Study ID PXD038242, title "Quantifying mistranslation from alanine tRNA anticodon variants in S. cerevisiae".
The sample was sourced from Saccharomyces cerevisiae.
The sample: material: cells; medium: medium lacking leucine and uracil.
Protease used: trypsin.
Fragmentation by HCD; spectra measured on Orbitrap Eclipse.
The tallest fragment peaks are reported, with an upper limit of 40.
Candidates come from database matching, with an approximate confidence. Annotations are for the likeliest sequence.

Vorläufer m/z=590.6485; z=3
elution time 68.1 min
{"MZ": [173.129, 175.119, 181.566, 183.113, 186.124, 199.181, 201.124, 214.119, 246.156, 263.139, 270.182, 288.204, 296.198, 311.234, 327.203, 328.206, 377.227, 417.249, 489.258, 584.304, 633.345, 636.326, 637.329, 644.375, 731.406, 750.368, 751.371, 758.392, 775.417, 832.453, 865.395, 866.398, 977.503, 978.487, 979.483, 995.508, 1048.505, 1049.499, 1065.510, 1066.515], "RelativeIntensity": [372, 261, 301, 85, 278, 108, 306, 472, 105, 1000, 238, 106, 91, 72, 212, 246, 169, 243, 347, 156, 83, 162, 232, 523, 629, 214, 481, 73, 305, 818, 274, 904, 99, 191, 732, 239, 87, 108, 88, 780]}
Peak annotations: 175.119 is y1; 270.182 is b2; 288.204 is y2; 417.249 is b3; 489.258 is y8-H2O^2+; 644.375 is b5; 731.406 is y6; 758.392 is b6-NH3; 775.417 is b6; 832.453 is y7; 977.503 is y8-H2O; 978.487 is y8-NH3; 995.508 is y8
Proposed peptide: VK(+42.01)FLNMYTSGK(+42.01)EIR
Chance of being right: 0.90
Mods: acetylation on K2 and acetylation on K11; Formula: C80H128N20O23S; Theoretical neutral mass: 1768.9182 Da; Error: +3.1 ppm; Explained intensity: 33%; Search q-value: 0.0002; Measured neutral mass: 1768.924 Da; Stretches of unproven order: V1-K2, L4-N5, S9-E12